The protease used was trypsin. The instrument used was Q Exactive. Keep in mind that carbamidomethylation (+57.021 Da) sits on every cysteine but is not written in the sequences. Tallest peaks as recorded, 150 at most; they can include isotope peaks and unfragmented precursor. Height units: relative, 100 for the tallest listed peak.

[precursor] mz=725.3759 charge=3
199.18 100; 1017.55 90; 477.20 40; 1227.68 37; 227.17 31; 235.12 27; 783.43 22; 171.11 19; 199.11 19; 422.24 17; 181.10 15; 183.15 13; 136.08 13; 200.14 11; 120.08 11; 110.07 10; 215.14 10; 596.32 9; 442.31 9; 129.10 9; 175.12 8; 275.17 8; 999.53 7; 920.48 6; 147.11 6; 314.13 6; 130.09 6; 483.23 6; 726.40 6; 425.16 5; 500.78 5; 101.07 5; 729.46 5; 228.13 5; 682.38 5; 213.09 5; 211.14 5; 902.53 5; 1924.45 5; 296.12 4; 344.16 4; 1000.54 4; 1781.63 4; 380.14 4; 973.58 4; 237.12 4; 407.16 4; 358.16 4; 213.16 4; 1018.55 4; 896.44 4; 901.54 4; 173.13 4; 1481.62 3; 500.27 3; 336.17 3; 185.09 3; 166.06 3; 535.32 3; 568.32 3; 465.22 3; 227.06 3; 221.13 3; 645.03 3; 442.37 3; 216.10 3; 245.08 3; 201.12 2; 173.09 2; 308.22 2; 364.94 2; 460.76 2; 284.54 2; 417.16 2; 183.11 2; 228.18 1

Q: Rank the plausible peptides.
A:
* IIEDPTYDPIPHTFIFGAK (0.99)

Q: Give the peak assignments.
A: 199.18 a2, 1017.55 y9, 477.20 DPTY internal, 1227.68 y11, 227.17 b2, 235.12 PH internal, 783.43 y7, 171.11 PT-CO internal, 199.11 PT internal, 422.24 y4, 181.10 PT-H2O internal, 183.15 PI-CO internal, 136.08 imm Y, 200.14 y2-H2O, 120.08 imm F, 110.07 imm H, 596.32 PHTFI internal, 129.10 y1-H2O, 275.17 y3, 999.53 y9-H2O, 920.48 y8, 147.11 y1, 314.13 DPT internal, 130.09 y1-NH3, 483.23 PHTF internal, 682.38 y6, 213.09 DP internal, 211.14 PI internal, 296.12 DPT-H2O internal, 380.14 TYD internal, 358.16 IED internal, 1018.55 y9 M+1, 500.27 y9-H2O^2, 336.17 PHT internal, 185.09 DP-CO internal, 535.32 y5, 227.06 ED-H2O internal, 245.08 ED internal, 201.12 y2-NH3, 460.76 y8^2, 228.18 b2 M+1

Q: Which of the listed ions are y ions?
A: y1, y3, y4, y5, y6, y7, y8, y9 and y11.

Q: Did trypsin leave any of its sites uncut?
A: None.